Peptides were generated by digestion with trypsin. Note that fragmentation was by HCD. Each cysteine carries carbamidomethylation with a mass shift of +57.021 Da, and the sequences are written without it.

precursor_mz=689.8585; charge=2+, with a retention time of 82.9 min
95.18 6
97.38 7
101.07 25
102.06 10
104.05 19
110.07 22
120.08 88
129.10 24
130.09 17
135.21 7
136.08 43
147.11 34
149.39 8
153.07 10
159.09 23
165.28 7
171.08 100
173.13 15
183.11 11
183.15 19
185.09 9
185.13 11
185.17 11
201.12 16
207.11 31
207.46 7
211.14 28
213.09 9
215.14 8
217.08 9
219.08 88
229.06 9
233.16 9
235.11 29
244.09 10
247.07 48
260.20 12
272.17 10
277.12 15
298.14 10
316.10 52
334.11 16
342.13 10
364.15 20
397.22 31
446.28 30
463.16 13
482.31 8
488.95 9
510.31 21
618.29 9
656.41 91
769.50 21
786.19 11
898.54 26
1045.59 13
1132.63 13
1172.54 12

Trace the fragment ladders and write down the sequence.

The precursor at m/z 689.8585 with charge 2+ has a neutral mass of 1377.702 Da.

The y series goes from the C-terminus, and its starting value is water plus a proton (19.018):
y1 147.11: +128.09 = K
y2 260.20: +113.09 = L/I
y3 446.28: +186.08 = W
y5 656.41: +210.13 = maybe L/I + P; order not shown
y6 769.50: +113.09 = L/I
y7 898.54: +129.04 = E
y9 1132.63: +234.09 = maybe A + Y, or F + S; order not shown
Subtract the last y ion from the whole peptide (MH+): 246.08 = maybe D + M; order not shown

With a proton (1.007) as the starting point, the b ladder from the N-terminus reads:
b2 247.07: +246.06 = maybe D + M; order not shown
b3 334.11: +87.04 = S

Given the precursor mass, the b ion at 334.11 and the y ion at 898.54 break bonds that are 147.07 apart: F

What the steps support is <gap 246.06>SFEL<gap 210.13>WLK; they leave the rest open. L = Leu or Ile.

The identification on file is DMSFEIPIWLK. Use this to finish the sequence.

246.06 = DM (calculated 246.067)
210.13 = PI (calculated 210.137)
Whole peptide: calculated 1377.700 Da, measured 1377.702.

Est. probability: 99%
Assignments: {"y5": 656.41, "a2": 219.08, "immonium F": 120.08, "b3-H2O": 316.10, "b2": 247.07, "y1": 147.11, "int SF-CO": 207.11, "int PIW": 397.22, "y3": 446.28, "int SF": 235.11, "int IP": 211.14, "y7": 898.54, "y1-H2O": 129.10, "immonium W": 159.09, "int IPIW": 510.31, "y6": 769.50, "int SFE": 364.15, "int IP-CO": 183.15, "immonium M": 104.05, "y1-NH3": 130.09, "b3": 334.11, "int FE": 277.12, "y9": 1132.63, "b4-H2O": 463.16, "y2": 260.20, "immonium E": 102.06, "b2-H2O": 229.06}